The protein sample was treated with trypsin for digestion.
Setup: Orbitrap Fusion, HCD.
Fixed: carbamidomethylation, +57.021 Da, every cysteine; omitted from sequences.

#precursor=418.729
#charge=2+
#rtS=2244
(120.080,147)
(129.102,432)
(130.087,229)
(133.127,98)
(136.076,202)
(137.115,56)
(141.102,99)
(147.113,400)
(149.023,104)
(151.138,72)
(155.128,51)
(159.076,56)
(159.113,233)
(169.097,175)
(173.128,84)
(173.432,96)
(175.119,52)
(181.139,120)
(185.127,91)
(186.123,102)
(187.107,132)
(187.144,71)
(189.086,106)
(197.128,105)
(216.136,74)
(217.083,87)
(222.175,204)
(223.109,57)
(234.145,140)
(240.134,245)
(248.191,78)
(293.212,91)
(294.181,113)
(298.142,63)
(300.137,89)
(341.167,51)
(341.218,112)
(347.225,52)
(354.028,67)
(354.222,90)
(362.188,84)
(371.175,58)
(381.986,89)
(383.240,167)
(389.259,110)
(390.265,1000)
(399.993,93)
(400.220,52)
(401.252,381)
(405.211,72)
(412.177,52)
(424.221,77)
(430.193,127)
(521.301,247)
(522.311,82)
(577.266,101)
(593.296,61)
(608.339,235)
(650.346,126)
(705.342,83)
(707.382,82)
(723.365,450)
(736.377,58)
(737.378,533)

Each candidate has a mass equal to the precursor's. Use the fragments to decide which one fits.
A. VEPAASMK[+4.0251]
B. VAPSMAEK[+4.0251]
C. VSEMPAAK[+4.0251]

VSEMPAAK[+4.0251], candidate C.

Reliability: 99%
Identified fragments: 151.138 (y1), 222.175 (y2), 293.212 (y3), 390.265 (y4), 521.301 (y5), 650.346 (y6), 737.378 (y7), 187.107 (b2), 133.127 (y1-H2O), 169.097 (b2-H2O), 298.142 (b3-H2O), 159.113 (a2), 240.134 (PAA internal), 300.137 (MPA internal), 371.175 (MPAA internal)